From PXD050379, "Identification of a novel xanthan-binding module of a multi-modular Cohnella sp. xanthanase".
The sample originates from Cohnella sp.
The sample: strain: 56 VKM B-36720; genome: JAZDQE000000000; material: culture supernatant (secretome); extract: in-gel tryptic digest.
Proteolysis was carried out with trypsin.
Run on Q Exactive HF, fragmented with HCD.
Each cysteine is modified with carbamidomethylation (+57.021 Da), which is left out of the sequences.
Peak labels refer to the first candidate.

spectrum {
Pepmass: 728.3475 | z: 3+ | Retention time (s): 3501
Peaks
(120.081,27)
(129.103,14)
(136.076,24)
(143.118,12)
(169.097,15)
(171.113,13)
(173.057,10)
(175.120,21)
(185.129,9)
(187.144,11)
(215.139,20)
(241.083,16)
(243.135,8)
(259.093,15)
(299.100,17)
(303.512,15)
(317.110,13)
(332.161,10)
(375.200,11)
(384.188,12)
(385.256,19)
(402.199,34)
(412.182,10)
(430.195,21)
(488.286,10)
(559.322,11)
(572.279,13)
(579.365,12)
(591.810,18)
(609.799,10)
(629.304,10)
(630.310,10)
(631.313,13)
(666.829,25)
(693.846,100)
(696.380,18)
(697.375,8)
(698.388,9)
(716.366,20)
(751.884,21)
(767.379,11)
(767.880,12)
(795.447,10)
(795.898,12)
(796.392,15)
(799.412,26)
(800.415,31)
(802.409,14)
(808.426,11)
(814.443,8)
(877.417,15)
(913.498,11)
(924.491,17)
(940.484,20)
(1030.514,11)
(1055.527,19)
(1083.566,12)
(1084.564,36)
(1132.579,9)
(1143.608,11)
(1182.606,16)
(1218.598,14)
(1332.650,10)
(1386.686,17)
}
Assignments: 120.08 [F immonium]; 129.10 [y1-H2O]; 136.08 [Y immonium]; 173.06 [b2]; 299.10 [b4-H2O]; 317.11 [b4]; 332.16 [internal PAY]; 375.20 [y4]; 402.20 [a5]; 412.18 [b5-H2O]; 430.20 [b5]; 488.29 [y5]; 559.32 [y6]; 609.80 [y11++]; 693.85 [y13++]; 696.38 [y7]; 767.38 [y14++]; 767.88 [y14++ 13C]; 795.45 [y8]; 795.90 [y15++]; 877.42 [y16++]; 924.49 [y9]; 1055.53 [y10]; 1218.60 [y11]; 1386.69 [y13]
Proposed sequence: N[+0.9840]GSGLYGFPAYMEVHALGGNK - 98%
Formula: C98H143N25O30S | Precursor error: +2.4 ppm | Backbone bonds with an ion: 14 of 20